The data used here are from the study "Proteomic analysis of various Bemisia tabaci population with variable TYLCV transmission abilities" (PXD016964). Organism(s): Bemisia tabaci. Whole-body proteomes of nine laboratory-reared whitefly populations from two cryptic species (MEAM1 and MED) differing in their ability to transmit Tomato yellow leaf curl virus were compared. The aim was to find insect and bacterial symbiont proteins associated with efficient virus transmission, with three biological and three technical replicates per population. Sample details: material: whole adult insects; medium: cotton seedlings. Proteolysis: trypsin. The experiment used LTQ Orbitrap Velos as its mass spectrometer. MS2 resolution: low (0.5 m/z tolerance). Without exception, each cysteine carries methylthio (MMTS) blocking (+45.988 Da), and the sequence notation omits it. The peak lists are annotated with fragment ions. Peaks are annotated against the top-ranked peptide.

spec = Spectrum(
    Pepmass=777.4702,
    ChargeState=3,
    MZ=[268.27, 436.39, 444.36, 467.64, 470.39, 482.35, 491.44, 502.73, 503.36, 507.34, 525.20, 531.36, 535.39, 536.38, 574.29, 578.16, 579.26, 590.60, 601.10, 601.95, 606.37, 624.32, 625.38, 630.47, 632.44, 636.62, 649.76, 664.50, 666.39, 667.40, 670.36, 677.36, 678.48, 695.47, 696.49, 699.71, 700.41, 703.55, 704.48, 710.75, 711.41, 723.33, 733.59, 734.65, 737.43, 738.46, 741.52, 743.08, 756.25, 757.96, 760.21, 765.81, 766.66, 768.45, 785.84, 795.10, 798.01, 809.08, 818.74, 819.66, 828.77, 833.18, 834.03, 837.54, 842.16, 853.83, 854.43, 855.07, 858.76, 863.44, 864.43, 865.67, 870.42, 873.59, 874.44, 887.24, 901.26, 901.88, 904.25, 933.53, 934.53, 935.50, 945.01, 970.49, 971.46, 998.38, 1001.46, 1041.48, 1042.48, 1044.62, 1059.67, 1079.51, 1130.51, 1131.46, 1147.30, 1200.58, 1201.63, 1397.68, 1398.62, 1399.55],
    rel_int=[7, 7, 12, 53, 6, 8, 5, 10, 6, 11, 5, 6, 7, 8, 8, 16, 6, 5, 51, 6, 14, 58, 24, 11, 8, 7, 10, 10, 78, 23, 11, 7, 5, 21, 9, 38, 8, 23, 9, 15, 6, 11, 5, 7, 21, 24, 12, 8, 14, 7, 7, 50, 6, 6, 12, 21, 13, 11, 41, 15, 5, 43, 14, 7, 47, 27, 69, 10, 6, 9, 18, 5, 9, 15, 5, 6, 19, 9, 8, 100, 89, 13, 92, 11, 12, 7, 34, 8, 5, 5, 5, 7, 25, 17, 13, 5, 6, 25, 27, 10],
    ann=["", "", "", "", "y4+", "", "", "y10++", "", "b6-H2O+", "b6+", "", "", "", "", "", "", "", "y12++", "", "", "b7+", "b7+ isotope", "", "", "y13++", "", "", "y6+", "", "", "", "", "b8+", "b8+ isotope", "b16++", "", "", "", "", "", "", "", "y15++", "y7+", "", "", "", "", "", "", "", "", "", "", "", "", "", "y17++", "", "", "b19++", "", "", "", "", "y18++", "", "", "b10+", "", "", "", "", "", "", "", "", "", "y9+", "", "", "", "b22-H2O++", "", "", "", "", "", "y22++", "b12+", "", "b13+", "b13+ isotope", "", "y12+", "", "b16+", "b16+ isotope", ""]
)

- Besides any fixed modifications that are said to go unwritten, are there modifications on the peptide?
  No, nothing to report.

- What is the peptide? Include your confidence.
  TAAPLAVAPAPVAPVAPVAPVPVVR
Assignment confidence: 99%

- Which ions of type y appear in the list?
  y4, y6, y7, y9, y10, y12, y13, y15, y17, y18 and y22.

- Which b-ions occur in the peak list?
  b6, b7, b8, b10, b12, b13, b16 and b19.

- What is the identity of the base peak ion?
  The annotation at m/z 933.53 is y9+, which stands for the last 9 residues (PVAPVPVVR), charge 1+.